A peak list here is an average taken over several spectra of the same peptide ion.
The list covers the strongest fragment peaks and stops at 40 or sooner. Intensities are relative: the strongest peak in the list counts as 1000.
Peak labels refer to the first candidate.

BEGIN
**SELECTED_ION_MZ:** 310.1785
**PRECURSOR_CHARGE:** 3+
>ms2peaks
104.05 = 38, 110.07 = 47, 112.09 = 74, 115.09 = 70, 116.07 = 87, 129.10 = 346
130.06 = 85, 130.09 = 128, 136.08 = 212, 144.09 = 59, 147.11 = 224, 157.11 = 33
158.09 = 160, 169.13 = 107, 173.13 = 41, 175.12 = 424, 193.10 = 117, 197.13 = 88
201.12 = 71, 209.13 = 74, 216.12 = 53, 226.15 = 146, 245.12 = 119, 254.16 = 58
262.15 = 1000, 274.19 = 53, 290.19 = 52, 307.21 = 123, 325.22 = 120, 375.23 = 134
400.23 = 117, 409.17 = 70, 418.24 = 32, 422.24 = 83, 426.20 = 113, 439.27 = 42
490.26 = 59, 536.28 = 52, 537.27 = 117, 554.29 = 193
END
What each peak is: y2 at 262.15, y1 at 175.12, b5 at 554.29, y1-NH3 at 158.09, b2 at 226.15, y3 at 375.23, b3-H2O at 307.21, b3 at 325.22, y2-NH3 at 245.12, b5-NH3 at 537.27, PVND internal at 426.20, PV-CO internal at 169.13, PV internal at 197.13, b4-NH3 at 422.24, imm. R-NH3 at 112.09, b2-NH3 at 209.13, LS internal at 201.12, y4 at 490.26, b5-H2O at 536.28, b4 at 439.27, LS-CO internal at 173.13, y1-H2O at 157.11
Assignment: KPVNDLSR, probability 99%
Formula: C39H69N13O13 | Monoisotopic mass: 927.5138 Da | Protein match: Phosphate acetyltransferase (pta, P0A9M8) | Species: Escherichia coli

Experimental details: Sample species: Escherichia coli. The fragments were produced by HCD.